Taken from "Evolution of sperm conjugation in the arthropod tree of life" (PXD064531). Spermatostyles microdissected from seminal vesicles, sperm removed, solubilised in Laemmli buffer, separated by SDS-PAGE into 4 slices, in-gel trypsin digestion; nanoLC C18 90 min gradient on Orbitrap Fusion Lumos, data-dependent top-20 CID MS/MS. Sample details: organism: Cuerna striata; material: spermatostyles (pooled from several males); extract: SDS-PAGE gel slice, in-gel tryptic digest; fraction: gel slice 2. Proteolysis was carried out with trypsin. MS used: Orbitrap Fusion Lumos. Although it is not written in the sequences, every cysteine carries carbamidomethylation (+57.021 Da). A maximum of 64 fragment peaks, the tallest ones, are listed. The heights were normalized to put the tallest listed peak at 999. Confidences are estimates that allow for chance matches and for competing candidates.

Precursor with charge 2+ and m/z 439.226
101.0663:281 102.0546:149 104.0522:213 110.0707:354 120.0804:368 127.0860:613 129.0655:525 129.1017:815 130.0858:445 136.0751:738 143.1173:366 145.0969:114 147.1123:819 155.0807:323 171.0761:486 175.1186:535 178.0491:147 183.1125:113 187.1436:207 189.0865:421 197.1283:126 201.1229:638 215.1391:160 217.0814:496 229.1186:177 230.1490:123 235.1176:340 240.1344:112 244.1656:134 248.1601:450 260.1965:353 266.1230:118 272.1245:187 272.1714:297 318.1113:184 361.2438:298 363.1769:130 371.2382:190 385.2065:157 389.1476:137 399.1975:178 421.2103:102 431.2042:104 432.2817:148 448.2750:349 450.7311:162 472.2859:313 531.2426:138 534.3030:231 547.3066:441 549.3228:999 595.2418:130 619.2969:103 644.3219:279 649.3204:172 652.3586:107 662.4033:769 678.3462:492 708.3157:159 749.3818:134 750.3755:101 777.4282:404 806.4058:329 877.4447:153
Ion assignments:
104.0522  imm M
129.0655  b2
129.1017  y1-H2O
130.0858  y1-NH3
147.1123  y1
230.1490  y2-H2O
248.1601  y2
318.1113  internal AMD
361.2438  y3
389.1476  internal AMDA
432.2817  y4
547.3066  y5
678.3462  y6
749.3818  y7
806.4058  y8
877.4447  precursor
Call: AGAMDALTK
Probability: 0.99
Other possibilities: -
Modified residues: none
Precursor neutral mass: 876.437 Da